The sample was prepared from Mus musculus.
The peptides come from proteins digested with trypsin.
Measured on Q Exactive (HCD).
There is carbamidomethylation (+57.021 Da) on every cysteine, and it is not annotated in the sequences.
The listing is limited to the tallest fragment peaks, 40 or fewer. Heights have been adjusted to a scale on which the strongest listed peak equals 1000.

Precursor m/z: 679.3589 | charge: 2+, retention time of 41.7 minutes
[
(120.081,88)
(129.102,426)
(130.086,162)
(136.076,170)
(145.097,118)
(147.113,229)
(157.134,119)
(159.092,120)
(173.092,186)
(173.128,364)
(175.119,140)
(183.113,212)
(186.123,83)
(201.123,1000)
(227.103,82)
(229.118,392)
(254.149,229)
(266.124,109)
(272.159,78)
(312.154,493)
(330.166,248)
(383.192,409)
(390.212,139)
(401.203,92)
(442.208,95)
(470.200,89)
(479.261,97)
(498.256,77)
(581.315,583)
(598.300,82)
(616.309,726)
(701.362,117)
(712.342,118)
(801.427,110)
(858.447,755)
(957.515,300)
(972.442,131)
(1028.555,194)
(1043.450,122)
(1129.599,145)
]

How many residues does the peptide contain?
13 residues.

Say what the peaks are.
a2 201.123
y8 858.447
y5 616.309
b3-18 312.154
y1-18 129.102
b4-18 383.192
b2 229.118
y9 957.515
b3 330.166
y1 147.113
int TAV-18 254.149
y10 1028.555
int TA 173.092
y1-17 130.086
y11 1129.599
y3 390.212
imm W 159.092
int TA-28 145.097
y7 801.427
y9^2+ 479.261
b4 401.203
int GK 186.123
int PE 227.103
y5-18 598.300
int TAV 272.159

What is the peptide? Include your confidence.
DLTAVGGKPEGWK
Assignment confidence: 0.99

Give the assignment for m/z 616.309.
The ion at m/z 616.309 is y5, corresponding to the last 5 residues (PEGWK), charge 1+.

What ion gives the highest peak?
mz=201.123; ion=a2; description=the first 2 residues (DL), charge 1+, minus CO